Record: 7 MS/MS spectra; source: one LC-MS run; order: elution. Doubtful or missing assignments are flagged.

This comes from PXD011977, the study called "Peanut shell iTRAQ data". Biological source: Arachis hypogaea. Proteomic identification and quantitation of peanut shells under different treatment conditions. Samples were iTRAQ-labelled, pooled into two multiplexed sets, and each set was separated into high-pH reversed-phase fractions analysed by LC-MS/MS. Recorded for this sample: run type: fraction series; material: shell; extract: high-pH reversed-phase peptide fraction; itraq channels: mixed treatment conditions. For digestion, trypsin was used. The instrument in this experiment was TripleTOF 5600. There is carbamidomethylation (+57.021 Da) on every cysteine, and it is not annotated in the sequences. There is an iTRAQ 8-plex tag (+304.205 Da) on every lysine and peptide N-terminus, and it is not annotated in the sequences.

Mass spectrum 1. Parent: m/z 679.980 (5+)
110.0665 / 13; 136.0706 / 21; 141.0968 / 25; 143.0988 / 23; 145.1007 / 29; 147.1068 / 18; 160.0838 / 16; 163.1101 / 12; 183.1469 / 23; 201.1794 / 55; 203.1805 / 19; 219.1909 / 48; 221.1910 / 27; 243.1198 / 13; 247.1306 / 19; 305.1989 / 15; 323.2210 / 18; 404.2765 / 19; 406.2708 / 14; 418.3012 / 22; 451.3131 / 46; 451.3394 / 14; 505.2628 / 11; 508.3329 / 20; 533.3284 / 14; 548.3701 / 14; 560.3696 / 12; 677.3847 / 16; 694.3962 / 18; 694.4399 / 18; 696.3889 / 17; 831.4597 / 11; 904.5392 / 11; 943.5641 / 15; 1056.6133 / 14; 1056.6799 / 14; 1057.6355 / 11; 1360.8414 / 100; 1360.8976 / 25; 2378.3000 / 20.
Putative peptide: VYEGPDHPHAAQKPIELPIQDK via the M+1 peak
Match confidence: 0.80
Lower-ranked matches: VYEGPDHPHAAQ(deam)KPIELPIQDK, probability 0.05
Either deamidation, or the instrument picked a heavier isotope.
Interpreted peaks under the best match: y1 451.3131; y3 694.3962; y5 904.5392; b1 404.2765; b3 696.3889; b16 2378.3000; y3-NH3 677.3847

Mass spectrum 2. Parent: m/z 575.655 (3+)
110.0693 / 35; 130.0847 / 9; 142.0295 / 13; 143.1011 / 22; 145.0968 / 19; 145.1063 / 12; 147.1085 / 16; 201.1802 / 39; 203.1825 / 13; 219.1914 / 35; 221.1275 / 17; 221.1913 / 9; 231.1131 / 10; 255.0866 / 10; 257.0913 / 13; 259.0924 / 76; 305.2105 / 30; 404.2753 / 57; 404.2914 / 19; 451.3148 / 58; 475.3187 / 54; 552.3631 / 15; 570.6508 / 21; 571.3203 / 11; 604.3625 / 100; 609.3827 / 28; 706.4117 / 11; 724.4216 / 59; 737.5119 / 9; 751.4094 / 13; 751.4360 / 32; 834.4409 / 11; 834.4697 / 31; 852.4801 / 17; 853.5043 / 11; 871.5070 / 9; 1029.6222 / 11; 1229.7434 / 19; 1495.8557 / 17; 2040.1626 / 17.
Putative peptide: VAEFTFN(deam)GTK via the M+2 peak
Match confidence: 0.90
Chemical formula: C65[13C]14H123N17[15N]2O23
Interpreted peaks: y1 451.3148; y2 552.3631; y3 609.3827; y4 724.4216; b1 404.2753; b2 475.3187; b3 604.3625; b4 751.4360; b5 852.4801; y4-H2O 706.4117; b5-H2O 834.4697; cleaved tag 305.2105

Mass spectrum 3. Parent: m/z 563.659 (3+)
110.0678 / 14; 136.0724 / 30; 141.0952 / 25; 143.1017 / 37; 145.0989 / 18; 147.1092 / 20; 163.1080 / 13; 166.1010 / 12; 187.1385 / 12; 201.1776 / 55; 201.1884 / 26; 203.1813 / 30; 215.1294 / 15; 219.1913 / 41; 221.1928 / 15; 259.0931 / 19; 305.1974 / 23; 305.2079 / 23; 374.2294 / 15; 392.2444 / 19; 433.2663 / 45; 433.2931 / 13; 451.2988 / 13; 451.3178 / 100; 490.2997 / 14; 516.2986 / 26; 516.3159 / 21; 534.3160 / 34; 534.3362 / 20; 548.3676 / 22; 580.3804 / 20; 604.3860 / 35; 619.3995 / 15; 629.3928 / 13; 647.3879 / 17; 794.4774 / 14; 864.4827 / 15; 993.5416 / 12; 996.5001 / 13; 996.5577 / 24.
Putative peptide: QTIFSDLEK
Match confidence: 0.30
Lower-ranked matches: AGGIDEYLLK via the M+2 peak, probability 0.15
Another sequence also explains some of the peaks.
Interpreted peaks under the best match: y1 451.3178; b1 433.2663; b2 534.3160; b4 794.4774; b2-H2O 516.3159; b3-H2O 629.3928; b5-NH3 864.4827; a3 619.3995

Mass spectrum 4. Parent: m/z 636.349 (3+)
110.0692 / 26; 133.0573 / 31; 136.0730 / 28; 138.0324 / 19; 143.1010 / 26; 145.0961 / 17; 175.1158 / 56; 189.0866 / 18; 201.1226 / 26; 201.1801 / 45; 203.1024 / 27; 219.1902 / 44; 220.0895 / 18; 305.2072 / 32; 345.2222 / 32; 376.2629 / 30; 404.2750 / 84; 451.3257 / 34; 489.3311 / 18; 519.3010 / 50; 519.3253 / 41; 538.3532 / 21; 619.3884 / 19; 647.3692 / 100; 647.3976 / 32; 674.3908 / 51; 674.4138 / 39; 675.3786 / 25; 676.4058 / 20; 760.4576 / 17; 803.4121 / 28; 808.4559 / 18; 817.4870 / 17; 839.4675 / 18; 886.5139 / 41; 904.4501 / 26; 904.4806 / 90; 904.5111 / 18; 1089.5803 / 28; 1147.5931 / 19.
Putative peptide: VN(deam)QIGSVTESIEAVR
Match confidence: 0.95
Chemical formula: C74[13C]7H139N22[15N]O29 | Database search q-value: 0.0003
Interpreted peaks: y1 175.1158; y3 345.2222; y6 674.3908; y7 803.4121; y8 904.4806; y11 1147.5931; b1 404.2750; b2 519.3010; b3 647.3692; b4 760.4576; b5 817.4870; b6 904.5111; VT internal 201.1226

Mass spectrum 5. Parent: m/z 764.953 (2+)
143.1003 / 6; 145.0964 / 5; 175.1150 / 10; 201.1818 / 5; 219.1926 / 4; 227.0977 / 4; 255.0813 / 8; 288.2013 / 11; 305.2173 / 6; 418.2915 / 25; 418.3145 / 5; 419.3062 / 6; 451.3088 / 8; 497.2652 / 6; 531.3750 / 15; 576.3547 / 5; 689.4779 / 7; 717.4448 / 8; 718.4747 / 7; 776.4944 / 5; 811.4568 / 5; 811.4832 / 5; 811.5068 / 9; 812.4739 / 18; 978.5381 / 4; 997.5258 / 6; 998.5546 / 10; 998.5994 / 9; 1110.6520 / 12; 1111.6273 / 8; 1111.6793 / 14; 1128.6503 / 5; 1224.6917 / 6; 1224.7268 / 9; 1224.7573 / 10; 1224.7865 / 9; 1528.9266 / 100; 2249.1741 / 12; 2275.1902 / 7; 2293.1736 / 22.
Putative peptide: ILWPVTPEIR via the M+1 peak
Match confidence: 0.99
Chemical formula: C66[13C]7H118N17[15N]O17 | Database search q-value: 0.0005
Interpreted peaks: y1 175.1150; y2 288.2013; y7 811.4568; y8 997.5258; b1 418.2915; b2 531.3750; b3 717.4448; b7 1111.6793; y4-NH3 497.2652; a3 689.4779

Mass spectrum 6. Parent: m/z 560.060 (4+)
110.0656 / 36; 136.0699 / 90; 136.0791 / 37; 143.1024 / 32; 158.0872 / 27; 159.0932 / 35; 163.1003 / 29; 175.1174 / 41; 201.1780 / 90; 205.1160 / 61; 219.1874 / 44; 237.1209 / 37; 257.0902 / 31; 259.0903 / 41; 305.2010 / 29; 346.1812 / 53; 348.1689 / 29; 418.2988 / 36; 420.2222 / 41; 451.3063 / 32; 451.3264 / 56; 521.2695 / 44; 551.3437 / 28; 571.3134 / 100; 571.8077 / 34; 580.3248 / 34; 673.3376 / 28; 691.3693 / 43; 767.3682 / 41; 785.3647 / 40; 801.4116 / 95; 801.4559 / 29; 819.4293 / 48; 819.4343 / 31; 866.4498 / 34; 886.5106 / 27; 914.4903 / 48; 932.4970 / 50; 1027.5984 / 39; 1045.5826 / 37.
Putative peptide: unknown

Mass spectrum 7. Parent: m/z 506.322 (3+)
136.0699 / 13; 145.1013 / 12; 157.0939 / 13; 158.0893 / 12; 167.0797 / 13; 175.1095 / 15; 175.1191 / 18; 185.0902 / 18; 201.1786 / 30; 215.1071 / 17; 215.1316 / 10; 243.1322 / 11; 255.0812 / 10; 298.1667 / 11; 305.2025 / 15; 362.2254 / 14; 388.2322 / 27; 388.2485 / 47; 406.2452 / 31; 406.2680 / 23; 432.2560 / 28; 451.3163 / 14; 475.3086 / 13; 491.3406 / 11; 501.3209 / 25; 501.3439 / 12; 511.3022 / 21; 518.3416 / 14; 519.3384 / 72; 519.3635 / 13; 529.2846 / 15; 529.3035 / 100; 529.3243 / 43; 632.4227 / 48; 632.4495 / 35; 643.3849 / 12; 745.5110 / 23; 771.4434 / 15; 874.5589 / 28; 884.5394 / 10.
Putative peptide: TILLEIPSLGR via the M+1 peak
Match confidence: 0.99
Chemical formula: C62[13C]7H122N17[15N]O19 | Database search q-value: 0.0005
Interpreted peaks: y1 175.1191; y4 432.2560; y5 529.3035; y7 771.4434; b1 406.2680; b2 519.3384; b3 632.4227; b4 745.5110; b5 874.5589; y1-NH3 158.0893; y5-H2O 511.3022; a2 491.3406; PS-H2O internal 167.0797; PS internal 185.0902; LE internal 243.1322